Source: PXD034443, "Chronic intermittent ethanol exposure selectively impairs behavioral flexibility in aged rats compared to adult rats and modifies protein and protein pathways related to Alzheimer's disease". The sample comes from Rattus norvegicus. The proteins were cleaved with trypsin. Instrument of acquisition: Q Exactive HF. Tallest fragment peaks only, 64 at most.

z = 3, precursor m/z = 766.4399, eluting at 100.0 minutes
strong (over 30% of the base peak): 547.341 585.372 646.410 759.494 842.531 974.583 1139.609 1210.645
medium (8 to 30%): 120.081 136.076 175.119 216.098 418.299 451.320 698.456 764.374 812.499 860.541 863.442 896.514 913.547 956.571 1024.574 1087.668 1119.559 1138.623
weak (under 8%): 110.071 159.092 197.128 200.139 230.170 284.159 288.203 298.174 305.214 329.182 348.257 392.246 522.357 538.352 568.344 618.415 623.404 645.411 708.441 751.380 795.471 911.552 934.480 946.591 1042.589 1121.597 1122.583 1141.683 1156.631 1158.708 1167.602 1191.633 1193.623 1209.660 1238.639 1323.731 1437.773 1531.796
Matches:
- [+304.2071]-LEVLTNLAN[-17.0265]ETNIPTVLR	0.75
Neutral mass: 2296.298 Da
Peak assignments: 175.119 is y(1) | 216.098 is TN internal | 288.203 is y(2) | 298.174 is PTV internal | 305.214 is whole tag | 329.182 is LTN internal | 418.299 is b(1) | 547.341 is b(2) | 568.344 is y(5)-NH3 | 585.372 is y(5) | 618.415 is a(3) | 646.410 is b(3) | 698.456 is y(6) | 759.494 is b(4) | 795.471 is y(7)-NH3 | 812.499 is y(7) | 842.531 is b(5)-H2O | 860.541 is b(5) | 896.514 is y(8)-NH3 | 913.547 is y(8) | 946.591 is a(6) | 956.571 is b(6)-H2O | 974.583 is b(6) | 1024.574 is y(9)-H2O | 1042.589 is y(9) | 1087.668 is b(7) | 1121.597 is y(10)-H2O | 1122.583 is y(10)-NH3 | 1139.609 is y(10) | 1141.683 is b(8)-NH3 | 1158.708 is b(8) | 1193.623 is y(11)-NH3 | 1210.645 is y(11) | 1323.731 is y(12) | 1437.773 is y(13)